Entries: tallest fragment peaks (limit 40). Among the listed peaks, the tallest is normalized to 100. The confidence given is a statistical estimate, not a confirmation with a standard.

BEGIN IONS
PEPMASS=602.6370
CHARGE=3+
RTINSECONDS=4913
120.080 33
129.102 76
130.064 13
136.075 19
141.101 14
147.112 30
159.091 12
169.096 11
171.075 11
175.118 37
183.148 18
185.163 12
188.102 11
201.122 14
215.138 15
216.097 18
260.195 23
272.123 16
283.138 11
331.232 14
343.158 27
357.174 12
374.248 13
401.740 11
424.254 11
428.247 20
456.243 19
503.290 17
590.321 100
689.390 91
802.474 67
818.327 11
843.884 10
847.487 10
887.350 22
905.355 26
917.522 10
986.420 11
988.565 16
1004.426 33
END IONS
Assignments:
y1 +R 175.118
y3 +AK 374.248
y4 +E 503.290
y5 +S 590.321
y6 +V 689.390
y7 +I 802.474
y7²⁺ 401.740
y9 +SV 988.565
b7 818.327
b8 +S 905.355
b9 +V 1004.426
b3-H2O 283.138
b8-H2O 887.350
b9-H2O 986.420
W immonium 159.091
Plausible peptides:
* DGKTDWDSVIVSEAKR	99%
Calculated mass: 1804.8955 Da
Precursor error: -3.5 ppm
Backbone bonds with an ion: 8 of 15
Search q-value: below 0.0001
Neutral mass: 1804.889 Da

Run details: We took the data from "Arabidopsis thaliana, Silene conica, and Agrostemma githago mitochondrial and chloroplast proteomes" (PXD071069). The study asks how loss of mitochondrial tRNA and ribosomal protein genes has reshaped the mitochondrial translation machinery, by comparing proteomes of purified mitochondria, purified chloroplasts and total leaf tissue across flowering plants with different mitochondrial gene content. Two biological replicates were taken per species and sample type. This subset holds the Arabidopsis thaliana purified chloroplast replicates. Experimental condition: organism: Arabidopsis thaliana; strain: Col-0; material: purified chloroplasts from rosette leaves; time: about 9 weeks after sowing; medium: potting mix, short day (10 h light); extract: PreOmics iST lysis, S-trap tryptic digest. Proteolysis was carried out with trypsin. Spectra from Q Exactive HF, fragmentation method HCD.